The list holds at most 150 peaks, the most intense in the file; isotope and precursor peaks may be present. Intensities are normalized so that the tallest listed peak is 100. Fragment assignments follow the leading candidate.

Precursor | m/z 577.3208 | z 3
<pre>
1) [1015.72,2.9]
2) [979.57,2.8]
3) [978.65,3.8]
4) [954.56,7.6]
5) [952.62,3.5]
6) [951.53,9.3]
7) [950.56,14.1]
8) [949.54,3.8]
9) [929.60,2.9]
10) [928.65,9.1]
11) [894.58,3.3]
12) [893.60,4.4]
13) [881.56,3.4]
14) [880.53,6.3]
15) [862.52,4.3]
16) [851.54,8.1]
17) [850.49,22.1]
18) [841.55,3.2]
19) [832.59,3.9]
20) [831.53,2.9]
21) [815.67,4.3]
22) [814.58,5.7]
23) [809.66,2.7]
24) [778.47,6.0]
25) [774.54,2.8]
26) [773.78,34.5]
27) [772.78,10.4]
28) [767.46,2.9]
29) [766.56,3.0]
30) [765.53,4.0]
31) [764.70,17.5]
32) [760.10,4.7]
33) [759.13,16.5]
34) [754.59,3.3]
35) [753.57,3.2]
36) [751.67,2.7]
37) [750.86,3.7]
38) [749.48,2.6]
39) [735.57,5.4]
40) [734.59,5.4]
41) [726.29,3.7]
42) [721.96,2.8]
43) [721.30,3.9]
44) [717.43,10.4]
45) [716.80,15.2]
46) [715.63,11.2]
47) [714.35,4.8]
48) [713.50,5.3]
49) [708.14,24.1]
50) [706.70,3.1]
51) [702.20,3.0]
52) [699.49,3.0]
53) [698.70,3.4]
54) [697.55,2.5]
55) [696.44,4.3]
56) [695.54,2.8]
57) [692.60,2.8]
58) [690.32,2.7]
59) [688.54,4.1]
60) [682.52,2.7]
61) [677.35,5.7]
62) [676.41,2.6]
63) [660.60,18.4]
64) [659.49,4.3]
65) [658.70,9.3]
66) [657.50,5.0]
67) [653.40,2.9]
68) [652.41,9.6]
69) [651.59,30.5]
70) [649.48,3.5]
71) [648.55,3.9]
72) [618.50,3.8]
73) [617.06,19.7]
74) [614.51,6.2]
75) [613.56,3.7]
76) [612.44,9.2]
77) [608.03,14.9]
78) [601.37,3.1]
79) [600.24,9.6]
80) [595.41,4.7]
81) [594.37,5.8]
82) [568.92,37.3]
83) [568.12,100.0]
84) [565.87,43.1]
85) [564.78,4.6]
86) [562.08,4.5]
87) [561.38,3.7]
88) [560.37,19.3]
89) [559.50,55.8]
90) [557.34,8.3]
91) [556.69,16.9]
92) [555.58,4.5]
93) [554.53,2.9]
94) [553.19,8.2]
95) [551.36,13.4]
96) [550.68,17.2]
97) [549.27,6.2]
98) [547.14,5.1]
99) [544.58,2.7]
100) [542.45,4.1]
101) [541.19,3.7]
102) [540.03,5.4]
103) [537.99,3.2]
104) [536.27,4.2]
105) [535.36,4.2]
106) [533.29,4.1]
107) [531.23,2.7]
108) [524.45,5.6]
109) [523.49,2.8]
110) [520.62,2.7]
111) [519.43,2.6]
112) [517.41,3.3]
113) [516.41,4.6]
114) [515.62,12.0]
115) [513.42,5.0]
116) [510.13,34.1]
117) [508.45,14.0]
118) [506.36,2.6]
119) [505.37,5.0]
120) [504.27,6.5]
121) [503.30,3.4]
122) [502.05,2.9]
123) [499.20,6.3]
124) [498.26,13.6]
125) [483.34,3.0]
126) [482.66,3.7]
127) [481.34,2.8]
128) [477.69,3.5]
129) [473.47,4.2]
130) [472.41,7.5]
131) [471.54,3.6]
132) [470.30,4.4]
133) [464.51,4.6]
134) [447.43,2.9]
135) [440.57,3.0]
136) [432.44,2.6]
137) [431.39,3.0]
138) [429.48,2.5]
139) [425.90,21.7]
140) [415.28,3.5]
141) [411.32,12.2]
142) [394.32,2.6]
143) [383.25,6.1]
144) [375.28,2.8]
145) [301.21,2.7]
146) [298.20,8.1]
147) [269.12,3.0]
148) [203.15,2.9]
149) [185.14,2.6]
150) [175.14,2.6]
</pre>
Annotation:
| m/z | ion |
|---|---|
| 850.49 | y8 |
| 425.90 | y8++ |
| 617.06 | y12++ |
| 716.80 | y14++ +LS |
| 773.78 | y15++ +I |
| 185.14 | b2 +AI |
| 298.20 | b3 +I |
| 498.26 | b5 +LS |
| 612.44 | b6 +N |
| 880.53 | b9 +PGN |
| 568.12 | b12++ +PTG |
| 608.03 | y12-H2O++ |
| 411.32 | y3 or b4 |
| 559.50 | b12-H2O++ or y11++ |
| 651.59 | b14-H2O++ or y13-H2O++ |
| 660.60 | y13++ or b14++ |
| 613.56 | b6 isotope |
| 851.54 | y8 isotope |
| 881.56 | b9 isotope |
Matches: {"AIILSNPGNPTGAIYTK": 0.99}
Modified residues: none
Precursor mass error: -0.3 ppm
Explained intensity: 34%
Taxon: Clostridioides difficile
Residues whose order the peaks leave open: A1-I2, L4-S5, P7-N9, P10-G12, A13-K17

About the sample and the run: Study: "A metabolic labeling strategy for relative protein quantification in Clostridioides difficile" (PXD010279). Source species: Clostridioides difficile 630. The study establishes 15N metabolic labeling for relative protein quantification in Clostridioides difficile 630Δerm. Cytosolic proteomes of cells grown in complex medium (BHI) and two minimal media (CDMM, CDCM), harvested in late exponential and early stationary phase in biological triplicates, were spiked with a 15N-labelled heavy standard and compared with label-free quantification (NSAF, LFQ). Experimental condition: strain: 630Δerm; material: cells; extract: cytosolic protein fraction; medium: brain heart infusion (BHI) complex medium; time: late exponential phase; internal standard: 15N-labelled cells grown on 15N-CDCM. Enzyme: trypsin. The peptide ions were fragmented by CID; the mass spectrometer was LTQ Orbitrap Velos. The fragment scans are low resolution (about ±0.5 m/z).